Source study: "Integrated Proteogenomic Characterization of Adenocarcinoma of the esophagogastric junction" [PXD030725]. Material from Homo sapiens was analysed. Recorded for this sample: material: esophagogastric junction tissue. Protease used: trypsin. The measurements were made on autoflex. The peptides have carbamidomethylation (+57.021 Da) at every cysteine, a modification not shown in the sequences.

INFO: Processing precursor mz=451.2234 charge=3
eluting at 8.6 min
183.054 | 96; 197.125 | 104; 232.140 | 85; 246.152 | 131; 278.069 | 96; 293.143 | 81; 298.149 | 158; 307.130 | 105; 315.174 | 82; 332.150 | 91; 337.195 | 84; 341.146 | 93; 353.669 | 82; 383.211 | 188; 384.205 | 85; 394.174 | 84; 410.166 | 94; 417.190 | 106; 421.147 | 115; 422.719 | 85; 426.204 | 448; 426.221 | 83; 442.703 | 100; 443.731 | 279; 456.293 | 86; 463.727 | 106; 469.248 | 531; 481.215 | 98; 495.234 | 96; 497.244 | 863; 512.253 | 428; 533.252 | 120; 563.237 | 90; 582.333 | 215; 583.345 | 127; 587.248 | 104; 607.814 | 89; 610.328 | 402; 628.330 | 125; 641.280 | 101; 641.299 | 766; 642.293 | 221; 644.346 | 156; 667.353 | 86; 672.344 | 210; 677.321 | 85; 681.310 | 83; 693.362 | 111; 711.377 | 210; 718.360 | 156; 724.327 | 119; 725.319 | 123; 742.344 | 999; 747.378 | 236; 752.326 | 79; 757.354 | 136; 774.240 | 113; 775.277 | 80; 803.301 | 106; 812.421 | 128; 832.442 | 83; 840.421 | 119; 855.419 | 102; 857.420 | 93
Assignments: 246.15: y2 | 298.15: b2 | 383.21: y3 | 426.20: b3 | 463.73: y8++ | 469.25: a4 | 495.23: y4-NH3 | 497.24: b4 | 512.25: y4 | 582.33: a5 | 610.33: b5 | 641.30: y5 | 693.36: b6-H2O | 711.38: b6 | 724.33: y6-H2O | 725.32: y6-NH3 | 742.34: y6 | 812.42: a7 | 840.42: b7 | 855.42: y7
Proposed sequence: [+26.0157]-RDQALTEEHAR - fair
Observed mass: 1350.648 Da